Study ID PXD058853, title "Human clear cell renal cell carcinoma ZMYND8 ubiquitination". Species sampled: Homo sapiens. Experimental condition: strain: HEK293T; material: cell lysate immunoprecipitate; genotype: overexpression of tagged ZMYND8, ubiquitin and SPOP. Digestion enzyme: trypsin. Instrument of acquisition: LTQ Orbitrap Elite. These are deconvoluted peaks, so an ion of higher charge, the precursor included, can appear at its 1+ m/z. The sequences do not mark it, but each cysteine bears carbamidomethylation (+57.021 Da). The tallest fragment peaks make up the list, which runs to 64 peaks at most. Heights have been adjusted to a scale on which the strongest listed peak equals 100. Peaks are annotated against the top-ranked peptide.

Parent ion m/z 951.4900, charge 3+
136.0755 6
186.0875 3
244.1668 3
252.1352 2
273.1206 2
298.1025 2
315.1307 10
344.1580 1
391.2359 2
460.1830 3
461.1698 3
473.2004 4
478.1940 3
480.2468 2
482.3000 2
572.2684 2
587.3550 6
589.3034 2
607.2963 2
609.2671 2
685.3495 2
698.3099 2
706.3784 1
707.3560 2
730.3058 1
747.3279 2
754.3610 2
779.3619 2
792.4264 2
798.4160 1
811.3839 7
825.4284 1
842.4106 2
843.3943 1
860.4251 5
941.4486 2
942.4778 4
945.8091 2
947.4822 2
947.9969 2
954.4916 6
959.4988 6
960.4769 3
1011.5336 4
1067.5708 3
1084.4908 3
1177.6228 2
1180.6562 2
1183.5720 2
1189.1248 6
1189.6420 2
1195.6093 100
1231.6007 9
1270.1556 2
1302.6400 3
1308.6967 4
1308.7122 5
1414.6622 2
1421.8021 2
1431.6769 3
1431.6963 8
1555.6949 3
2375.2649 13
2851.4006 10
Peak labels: 244.1668 (y2), 391.2359 (y3), 587.3550 (y5), 954.4916 (y8), 1011.5336 (y9), 1195.6093 (y11), 1308.6967 (y12), 1421.8021 (y13), 947.4822 (y18++), 2375.2649 (y23), 186.0875 (b2), 315.1307 (b3), 478.1940 (b4), 747.3279 (b7), 860.4251 (b8), 959.4988 (b9), 1231.6007 (b12), 1302.6400 (b13), 1431.6769 (b14), 1177.6228 (y11-H2O), 589.3034 (y11-H2O++), 298.1025 (b3-NH3), 460.1830 (b4-H2O), 461.1698 (b4-NH3), 730.3058 (b7-NH3), 842.4106 (b8-H2O), 843.3943 (b8-NH3), 1414.6622 (b14-NH3), 945.8091 (precursor-NH3+++), 273.1206 (SQG internal), 344.1580 (SQGA internal), 482.3000 (PATLV internal), 609.2671 (PSGTEH internal), 136.0755 (immonium Y)
Peptide: QGEYPATLVSQGAEIIPSGTEHPVFPK
Estimated probability: 99%
Chemical formula: C129H198N32O41; Theoretical neutral mass: 2851.4392 Da; Taxon: Homo sapiens; Termini: one end was not made by the enzyme; Stretches of unproven order: Q1-G2, P5-T7, S10-G12, P17-S18, T20-H22, P23-V24, P26-K27